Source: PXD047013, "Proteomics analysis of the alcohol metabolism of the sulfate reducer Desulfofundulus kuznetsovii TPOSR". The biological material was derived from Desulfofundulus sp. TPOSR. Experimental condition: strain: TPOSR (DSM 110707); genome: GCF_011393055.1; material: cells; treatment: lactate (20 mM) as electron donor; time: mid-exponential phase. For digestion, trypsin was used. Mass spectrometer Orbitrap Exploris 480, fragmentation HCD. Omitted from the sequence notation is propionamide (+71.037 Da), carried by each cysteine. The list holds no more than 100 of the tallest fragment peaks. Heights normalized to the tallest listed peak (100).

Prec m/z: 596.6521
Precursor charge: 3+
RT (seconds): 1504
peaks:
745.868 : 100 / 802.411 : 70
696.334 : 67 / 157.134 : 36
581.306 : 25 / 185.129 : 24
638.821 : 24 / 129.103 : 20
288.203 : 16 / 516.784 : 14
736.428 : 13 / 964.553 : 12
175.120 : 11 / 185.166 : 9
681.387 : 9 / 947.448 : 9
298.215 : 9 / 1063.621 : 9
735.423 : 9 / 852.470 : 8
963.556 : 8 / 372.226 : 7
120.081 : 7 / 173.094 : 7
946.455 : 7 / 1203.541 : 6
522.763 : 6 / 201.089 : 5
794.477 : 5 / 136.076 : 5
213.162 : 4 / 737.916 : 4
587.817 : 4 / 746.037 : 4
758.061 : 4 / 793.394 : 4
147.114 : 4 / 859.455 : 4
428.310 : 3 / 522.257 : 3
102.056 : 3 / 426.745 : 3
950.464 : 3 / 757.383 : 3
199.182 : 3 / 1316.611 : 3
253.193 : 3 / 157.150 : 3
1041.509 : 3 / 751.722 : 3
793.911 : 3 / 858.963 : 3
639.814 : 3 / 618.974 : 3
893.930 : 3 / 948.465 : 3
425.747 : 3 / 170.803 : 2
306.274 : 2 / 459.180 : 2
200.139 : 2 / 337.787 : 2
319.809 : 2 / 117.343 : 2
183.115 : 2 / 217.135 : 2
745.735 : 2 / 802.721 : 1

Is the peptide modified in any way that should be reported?
None to report.

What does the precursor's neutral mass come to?
By the relation M = (m/z − 1.00728) × 3, M is 1786.934 Da.

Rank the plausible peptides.
ALIVDDEYPARQELR
Confidence in the match: very strong

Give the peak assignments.
* 175.120 = y1
* 288.203 = y2
* 516.784 = y8^2+
* 581.306 = y9^2+
* 638.821 = y10^2+
* 696.334 = y11^2+
* 745.868 = y12^2+
* 802.411 = y13^2+
* 185.129 = b2
* 298.215 = b3
* 852.470 = y7-17
* 157.134 = a2
* 185.166 = internal IV-28
* 213.162 = internal IV
* 102.056 = immonium E
* 136.076 = immonium Y

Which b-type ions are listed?
b2 and b3.

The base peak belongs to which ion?
Ion y12^2+ is the peak at m/z 745.868: the last 12 residues (VDDEYPARQELR), charge 2+.

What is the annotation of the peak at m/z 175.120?
That peak, m/z 175.120, is y1: the last residue (R), charge 1+.

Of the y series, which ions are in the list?
y1, y2, y8, y9, y10, y11, y12 and y13.